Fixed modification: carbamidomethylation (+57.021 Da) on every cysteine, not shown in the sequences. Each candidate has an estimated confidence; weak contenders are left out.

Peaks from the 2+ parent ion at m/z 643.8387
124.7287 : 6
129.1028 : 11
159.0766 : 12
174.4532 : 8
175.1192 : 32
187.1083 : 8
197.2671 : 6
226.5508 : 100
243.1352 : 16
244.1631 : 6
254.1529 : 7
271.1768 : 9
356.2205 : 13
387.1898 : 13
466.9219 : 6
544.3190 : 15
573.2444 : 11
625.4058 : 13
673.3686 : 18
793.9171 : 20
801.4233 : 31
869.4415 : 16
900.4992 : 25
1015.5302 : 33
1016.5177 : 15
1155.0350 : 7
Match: TGLDVQEQQLR, probability 0.99
Modifications: none
Elemental formula: C53H91N17O20
Precursor mass error: +0.2 ppm
Explained intensity: 44%
Cleavages seen: 7 of 10
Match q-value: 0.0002
Source protein: NAD-binding protein (FOMPIDRAFT_99835, S8FX14)
Location: 244-254
Measured neutral mass: 1285.663 Da
Residues whose order the peaks leave open: T1-G2, Q8-L10
Assignments: 175.1192 y1, 544.3190 y4, 673.3686 y5, 801.4233 y6, 900.4992 y7, 1015.5302 y8, 159.0766 b2, 387.1898 b4, 271.1768 y2-NH3, 254.1529 b3-H2O, 244.1631 a3

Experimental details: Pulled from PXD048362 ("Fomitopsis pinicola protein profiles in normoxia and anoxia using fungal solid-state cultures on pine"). This sample is of Fomitopsis pinicola origin. Digest: trypsin. Spectrometer: Orbitrap Exploris 480.